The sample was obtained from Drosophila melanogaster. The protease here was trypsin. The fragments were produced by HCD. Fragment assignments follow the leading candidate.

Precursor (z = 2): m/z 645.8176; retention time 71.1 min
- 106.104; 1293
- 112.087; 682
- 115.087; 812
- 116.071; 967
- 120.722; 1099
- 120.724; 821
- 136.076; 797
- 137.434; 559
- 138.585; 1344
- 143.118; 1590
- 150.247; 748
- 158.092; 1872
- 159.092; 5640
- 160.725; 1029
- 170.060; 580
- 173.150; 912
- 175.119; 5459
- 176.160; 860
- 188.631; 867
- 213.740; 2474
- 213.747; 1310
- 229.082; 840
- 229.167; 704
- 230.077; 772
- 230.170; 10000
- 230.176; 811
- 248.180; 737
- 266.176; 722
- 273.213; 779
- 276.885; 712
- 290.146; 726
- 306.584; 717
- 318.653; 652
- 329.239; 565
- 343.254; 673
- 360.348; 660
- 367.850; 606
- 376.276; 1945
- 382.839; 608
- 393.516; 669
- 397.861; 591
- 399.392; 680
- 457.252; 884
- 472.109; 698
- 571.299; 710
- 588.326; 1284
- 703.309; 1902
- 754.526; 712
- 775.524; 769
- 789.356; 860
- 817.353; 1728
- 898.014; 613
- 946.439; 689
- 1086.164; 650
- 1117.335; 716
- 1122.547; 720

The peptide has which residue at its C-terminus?
Arginine, i.e. R.

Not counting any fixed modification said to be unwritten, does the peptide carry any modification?
Yes, specifically a TMT 6/10/11-plex tag on the N-terminus.

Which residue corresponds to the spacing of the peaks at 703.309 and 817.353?
Here the gap is 114.044, a match for asparagine (N) with its residue mass of 114.043.

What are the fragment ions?
imm. R-NH3: 112.087
y(1)-NH3: 158.092
imm. W: 159.092
y(1): 175.119
tag ion: 230.170
y(3)-NH3: 457.252
y(4)-NH3: 571.299
y(4): 588.326
b(4): 703.309
a(5): 789.356
b(5): 817.353
y(7): 946.439

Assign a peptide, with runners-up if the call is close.
[TMT6plex]-DNEDNWLR (prob. 0.95)

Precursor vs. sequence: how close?
Theoretical m/z 645.8174; mass error +0.3 ppm.